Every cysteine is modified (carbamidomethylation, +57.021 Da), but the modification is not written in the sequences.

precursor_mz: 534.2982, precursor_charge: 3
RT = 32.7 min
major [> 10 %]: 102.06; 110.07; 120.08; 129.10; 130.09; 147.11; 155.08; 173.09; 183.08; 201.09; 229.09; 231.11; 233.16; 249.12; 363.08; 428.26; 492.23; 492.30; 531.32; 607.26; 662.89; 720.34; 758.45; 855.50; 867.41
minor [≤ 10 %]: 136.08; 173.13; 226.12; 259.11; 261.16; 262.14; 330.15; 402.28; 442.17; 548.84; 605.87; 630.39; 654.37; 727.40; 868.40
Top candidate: EFNNIKPGAVERVK 99%
Modifications: none
Molecular formula: C71H117N21O21
Calculated mass: 1599.8733 Da
Error: -0.3 ppm
Share of listed intensity explained: 56%
Bond coverage: 10 of 13
Source protein: APOBEC1 complementation factor (A1CF, Q9NQ94)
Location: 250-263
Organism: Homo sapiens
Order not fixed by the main ion series: E1-F2, G8-A9, R12-V13
Ion assignments: 147.11 -> y1 +K, 402.28 -> y3 +RV, 531.32 -> y4 +E, 630.39 -> y5 +V, 758.45 -> y7 +GA, 855.50 -> y8 +P, 428.26 -> y8++, 492.30 -> y9++ +K, 548.84 -> y10++ +I, 605.87 -> y11++ +N, 662.89 -> y12++ +N, 129.10 -> y1-H2O, 130.09 -> y1-NH3, 654.37 -> y12-NH3++, 259.11 -> b2-H2O, 102.06 -> a1, 249.12 -> a2, 155.08 -> int(PG), 226.12 -> int(PGA), 229.09 -> int(NN), 120.08 -> imm(F)

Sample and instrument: Sample organism: Homo sapiens. Experimental condition: method: Q Exactive, LC-MS/MS. Enzymatic digestion was performed using trypsin. The fragmentation method was HCD.